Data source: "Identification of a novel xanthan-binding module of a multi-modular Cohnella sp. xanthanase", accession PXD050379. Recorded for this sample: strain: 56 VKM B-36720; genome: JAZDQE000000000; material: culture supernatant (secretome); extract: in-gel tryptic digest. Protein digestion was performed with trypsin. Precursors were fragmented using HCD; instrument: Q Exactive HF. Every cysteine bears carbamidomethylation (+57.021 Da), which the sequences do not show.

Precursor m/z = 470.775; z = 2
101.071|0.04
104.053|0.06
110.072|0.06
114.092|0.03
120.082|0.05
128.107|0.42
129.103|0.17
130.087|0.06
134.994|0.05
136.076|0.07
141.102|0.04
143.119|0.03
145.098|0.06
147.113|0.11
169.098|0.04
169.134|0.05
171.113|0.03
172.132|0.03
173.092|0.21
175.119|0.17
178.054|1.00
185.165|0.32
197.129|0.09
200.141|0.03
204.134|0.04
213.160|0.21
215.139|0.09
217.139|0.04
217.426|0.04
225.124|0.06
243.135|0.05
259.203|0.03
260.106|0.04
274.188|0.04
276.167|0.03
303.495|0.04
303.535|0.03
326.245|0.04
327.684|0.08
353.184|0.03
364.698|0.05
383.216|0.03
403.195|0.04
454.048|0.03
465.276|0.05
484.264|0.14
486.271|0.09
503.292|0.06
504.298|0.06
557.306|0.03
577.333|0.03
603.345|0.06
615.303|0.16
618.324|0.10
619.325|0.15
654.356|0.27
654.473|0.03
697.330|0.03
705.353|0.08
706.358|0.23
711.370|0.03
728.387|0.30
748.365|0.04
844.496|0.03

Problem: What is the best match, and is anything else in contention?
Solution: LVLMTAHR (confidence 98%)

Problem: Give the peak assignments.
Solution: 175.119 -> y1+, 383.216 -> y3+, 484.264 -> y4+, 615.303 -> y5+, 728.387 -> y6+, 364.698 -> y6++, 213.160 -> b2+, 326.245 -> b3+, 185.165 -> a2+, 104.053 -> imm. M, 110.072 -> imm. H